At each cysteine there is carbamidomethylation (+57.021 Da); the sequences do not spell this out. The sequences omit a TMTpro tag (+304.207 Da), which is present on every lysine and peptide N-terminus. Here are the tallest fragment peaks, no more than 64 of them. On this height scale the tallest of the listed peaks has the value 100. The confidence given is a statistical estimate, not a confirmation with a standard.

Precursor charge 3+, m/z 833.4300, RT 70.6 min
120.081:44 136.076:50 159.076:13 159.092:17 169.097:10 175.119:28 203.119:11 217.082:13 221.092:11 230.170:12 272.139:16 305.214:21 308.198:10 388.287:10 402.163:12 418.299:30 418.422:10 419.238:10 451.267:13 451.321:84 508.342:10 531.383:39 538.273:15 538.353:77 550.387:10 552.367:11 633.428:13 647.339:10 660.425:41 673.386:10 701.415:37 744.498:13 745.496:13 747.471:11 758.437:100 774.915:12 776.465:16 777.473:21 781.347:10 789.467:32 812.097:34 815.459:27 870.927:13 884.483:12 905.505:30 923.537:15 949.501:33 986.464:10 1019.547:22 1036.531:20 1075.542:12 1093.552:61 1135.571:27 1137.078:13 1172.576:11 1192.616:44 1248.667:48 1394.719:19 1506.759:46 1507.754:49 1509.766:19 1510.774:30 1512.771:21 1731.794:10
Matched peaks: y(1) +K 451.32; y(2) +S 538.35; y(3) +Y 701.42; y(4) +G 758.44; y(5) +F 905.51; y(6) +N 1019.55; b(1) +L 418.30; b(2) +L 531.38; b(3) +E 660.43; b(4) +E 789.47; b(5) +C 949.50; b(6) +S 1036.53; b(7) +G 1093.55; b(8) +V 1192.62; b(7)-H2O 1075.54; int TD 217.08; int GY 221.09; int TDAN 402.16; imm. F 120.08; imm. Y 136.08; whole tag 305.21
ID: LLEECSGVTDANFGYSK (confidence 99%)
Mods: only the fixed ones
Monoisotopic mass: 2497.2656 Da
Precursor error: +1.0 ppm
Bond coverage: 14 of 16
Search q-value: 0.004
Protein match: Sodium/potassium-transporting ATPase subunit beta-3 (Atp1b3, P97370)
Protein positions: 150-166
Protein's organism: Mus musculus
Precursor neutral mass: 2497.268 Da
Cleavage: one end was not made by the enzyme
Order not fixed by the main ion series: T9-A11

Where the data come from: Sample from Mus musculus. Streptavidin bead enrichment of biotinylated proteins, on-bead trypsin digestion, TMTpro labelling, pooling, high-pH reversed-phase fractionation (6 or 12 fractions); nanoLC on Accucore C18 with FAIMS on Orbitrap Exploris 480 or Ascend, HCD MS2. Conditions of this sample: extract: streptavidin-enriched biotinylated proteins; fraction: fraction 5. Proteins were proteolysed with trypsin. Which fragmentation method? HCD.